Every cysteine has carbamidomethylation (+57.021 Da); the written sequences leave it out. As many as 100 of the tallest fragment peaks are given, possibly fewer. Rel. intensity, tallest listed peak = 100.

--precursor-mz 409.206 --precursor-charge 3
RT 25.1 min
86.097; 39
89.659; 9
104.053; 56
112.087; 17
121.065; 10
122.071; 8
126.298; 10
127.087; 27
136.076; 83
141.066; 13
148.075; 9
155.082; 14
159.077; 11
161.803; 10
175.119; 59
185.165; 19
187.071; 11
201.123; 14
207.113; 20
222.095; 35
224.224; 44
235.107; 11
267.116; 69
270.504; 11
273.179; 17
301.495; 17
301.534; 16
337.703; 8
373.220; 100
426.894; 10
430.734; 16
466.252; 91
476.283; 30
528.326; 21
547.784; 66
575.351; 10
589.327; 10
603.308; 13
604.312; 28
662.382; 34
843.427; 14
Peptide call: MYADAETIRR, 0.99
Modified residues: none
Elemental formula: C51H84N16O17S
Calculated monoisotopic mass: 1224.5921 Da
Share of listed intensity explained: 64%
Bonds covered: 7 of 9
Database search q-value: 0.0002
Stretches of unproven order: T7-R9
Peak identities: imm. L/I 86.097, imm. M 104.053, imm. R-NH3 112.087, imm. Y 136.076, int(AD-CO) 159.077, y1 175.119, int(AD) 187.071, int(YA-CO) 207.113, int(YA) 235.107, a2 267.116, y4++ 273.179, y5++ 337.703, y6++ 373.220, y7++ 430.734, y8++ 466.252, y4-NH3 528.326, y9++ 547.784, y7-NH3 843.427

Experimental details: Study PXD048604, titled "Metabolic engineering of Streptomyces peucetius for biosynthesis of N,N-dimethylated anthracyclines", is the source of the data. Biological source: Streptomyces peucetius subsp. caesius. The protease here was trypsin. Acquired on Q Exactive HF with HCD.